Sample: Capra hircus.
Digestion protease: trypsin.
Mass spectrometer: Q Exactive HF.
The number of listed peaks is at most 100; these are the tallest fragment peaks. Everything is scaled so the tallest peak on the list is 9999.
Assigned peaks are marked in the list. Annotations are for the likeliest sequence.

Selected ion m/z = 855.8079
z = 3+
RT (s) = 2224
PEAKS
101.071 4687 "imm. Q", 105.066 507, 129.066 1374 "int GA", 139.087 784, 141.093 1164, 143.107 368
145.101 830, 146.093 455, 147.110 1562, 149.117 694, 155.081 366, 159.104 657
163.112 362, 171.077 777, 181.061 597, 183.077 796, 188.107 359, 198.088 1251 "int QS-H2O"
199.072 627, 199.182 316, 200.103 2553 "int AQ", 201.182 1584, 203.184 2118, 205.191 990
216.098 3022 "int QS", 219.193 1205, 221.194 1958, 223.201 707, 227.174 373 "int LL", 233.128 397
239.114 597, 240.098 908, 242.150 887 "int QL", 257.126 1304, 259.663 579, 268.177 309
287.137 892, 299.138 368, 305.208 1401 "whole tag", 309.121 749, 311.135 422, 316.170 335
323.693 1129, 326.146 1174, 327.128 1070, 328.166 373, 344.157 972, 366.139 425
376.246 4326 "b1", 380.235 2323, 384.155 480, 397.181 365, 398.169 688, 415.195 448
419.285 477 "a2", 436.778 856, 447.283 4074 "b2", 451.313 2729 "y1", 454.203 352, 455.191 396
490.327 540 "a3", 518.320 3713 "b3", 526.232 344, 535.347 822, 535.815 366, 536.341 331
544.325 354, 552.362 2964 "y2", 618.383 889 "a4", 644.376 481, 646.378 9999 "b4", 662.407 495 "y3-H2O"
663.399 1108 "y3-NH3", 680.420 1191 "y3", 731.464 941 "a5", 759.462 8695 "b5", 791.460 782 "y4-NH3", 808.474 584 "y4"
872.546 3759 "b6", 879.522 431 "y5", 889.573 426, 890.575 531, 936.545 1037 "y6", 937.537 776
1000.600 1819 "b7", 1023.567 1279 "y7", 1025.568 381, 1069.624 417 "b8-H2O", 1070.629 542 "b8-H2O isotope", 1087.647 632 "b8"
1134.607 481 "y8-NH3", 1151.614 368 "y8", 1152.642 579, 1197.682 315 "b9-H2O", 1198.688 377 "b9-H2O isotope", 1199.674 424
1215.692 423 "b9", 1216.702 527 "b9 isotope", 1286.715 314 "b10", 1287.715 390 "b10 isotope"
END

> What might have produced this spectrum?
(+304.21)-AAAQLLQSQAQQSGAQQTK(+304.21) [0.99]